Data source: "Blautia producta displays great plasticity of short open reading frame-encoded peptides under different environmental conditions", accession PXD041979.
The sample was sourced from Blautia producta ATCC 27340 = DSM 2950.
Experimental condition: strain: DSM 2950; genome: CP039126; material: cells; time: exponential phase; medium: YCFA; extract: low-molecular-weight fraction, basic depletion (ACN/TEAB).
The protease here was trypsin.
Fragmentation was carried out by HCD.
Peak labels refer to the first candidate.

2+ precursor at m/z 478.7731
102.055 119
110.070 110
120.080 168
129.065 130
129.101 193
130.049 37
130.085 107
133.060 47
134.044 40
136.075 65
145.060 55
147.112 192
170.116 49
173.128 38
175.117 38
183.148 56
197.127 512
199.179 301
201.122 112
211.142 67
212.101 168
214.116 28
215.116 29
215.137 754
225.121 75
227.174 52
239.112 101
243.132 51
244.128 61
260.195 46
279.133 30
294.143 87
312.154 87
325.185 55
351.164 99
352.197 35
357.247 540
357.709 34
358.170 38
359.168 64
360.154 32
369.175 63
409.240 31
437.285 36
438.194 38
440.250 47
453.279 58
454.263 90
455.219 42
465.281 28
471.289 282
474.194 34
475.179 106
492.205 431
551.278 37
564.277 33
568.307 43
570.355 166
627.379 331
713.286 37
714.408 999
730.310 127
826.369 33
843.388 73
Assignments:
ion	m/z
y1+ +K	147.112
y2+ +L	260.195
y3+ +P	357.247
y4+ +N	471.289
y5+ +V	570.355
y6+ +G	627.379
y7+ +S	714.408
y7++	357.709
b2+ +EI	243.132
y1-H2O+	129.101
y1-NH3+	130.085
y4-H2O+	453.279
y4-NH3+	454.263
b2-H2O+	225.121
b3-H2O+	312.154
b4-H2O+	369.175
a1+	102.055
a2+	215.137
int. SG	145.060
int. IS-CO	173.128
int. PL-CO	183.148
int. IS	201.122
int. PL	211.142
int. NP	212.101
int. VN	214.116
int. SGV	244.128
int. NPL	325.185
int. SGVN	358.170
Sequence: EISGVNPLK (confidence 0.99)
Modified residues: none | Precursor mass error: -2.3 ppm | Explained intensity: 60% | Bonds covered: 7 of 8 | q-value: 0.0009